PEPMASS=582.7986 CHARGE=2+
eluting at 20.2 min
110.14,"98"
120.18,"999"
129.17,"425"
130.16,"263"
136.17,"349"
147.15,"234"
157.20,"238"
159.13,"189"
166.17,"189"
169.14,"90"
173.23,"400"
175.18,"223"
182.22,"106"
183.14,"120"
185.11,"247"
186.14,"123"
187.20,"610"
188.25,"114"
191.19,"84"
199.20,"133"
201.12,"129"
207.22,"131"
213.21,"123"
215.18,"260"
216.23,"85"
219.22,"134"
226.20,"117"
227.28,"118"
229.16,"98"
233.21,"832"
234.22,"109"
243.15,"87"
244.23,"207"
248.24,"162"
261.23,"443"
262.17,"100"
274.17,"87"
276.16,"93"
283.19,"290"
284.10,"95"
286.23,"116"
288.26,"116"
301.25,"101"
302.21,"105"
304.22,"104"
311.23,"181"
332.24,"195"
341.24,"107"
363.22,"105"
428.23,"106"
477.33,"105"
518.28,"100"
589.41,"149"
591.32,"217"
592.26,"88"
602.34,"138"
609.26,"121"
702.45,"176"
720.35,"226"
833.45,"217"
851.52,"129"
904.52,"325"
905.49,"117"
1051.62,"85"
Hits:
1. LFALENNDTK | 0.99
Formula: C51H81N13O18 | Calculated monoisotopic mass: 1163.5823 Da | Explained intensity: 40% | Bond coverage: 9 of 9 | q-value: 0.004 | Protein match: Succinate--CoA ligase [GDP-forming] subunit beta, mitochondrial (LOC725169, A0A7M7L8V2) | Position in protein: 1483-1492 | Taxon: Apis mellifera | Neutral mass: 1163.583 Da | Order not fixed by the main ion series: none
Ions assigned:
m/z 120.18: Imm-F
m/z 129.17: y1-H2O
m/z 147.15: y1
m/z 233.21: a2
m/z 243.15: b2-H2O
m/z 248.24: y2
m/z 261.23: b2
m/z 304.22: a3
m/z 332.24: b3
m/z 363.22: y3
m/z 477.33: y4
m/z 591.32: y5
m/z 592.26: y5 iso1
m/z 720.35: y6
m/z 833.45: y7
m/z 904.52: y8
m/z 905.49: y8 iso1
m/z 1051.62: y9

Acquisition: Species of origin: Apis mellifera. Experimental condition: material: hemocytes; extract: cell-surface tryptic shaving peptides. Proteins were subjected to digestion with trypsin. These are HCD spectra acquired on Orbitrap Exploris 240. Expect fragment mass errors of up to 0.5 m/z.